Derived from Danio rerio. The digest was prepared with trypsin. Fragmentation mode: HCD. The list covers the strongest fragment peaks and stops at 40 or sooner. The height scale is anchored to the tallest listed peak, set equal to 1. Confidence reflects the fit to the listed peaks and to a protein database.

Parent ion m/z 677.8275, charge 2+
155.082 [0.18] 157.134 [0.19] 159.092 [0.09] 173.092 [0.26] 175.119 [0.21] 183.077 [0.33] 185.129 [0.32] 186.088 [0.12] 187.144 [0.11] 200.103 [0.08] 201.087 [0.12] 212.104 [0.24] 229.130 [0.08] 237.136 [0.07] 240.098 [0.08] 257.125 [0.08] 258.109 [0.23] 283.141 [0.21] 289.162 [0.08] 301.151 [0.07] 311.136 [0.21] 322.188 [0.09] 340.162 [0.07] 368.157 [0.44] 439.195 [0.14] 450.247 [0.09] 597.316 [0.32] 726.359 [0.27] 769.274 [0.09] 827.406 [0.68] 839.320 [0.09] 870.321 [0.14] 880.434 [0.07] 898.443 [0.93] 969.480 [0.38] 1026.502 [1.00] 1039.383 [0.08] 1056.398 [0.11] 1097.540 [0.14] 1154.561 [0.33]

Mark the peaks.
173.092 [a2], 175.119 [y1], 183.077 [b2-18], 186.088 [int GAG], 200.103 [int AGA], 201.087 [b2], 240.098 [b3-18], 257.125 [int AGAG], 258.109 [b3], 301.151 [int GAAT], 311.136 [b4-18], 322.188 [y2], 368.157 [b5-18], 439.195 [b6-18], 450.247 [y3], 597.316 [y4], 726.359 [y5], 827.406 [y6], 880.434 [y7-18], 898.443 [y7], 969.480 [y8], 1026.502 [y9], 1097.540 [y10], 1154.561 [y11]

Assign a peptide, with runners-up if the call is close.
- EAGAGAATEFQFR - 99%

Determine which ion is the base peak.
m/z: 1026.502 | Ion: y9 | Description: the last 9 residues (GAATEFQFR), charge 1+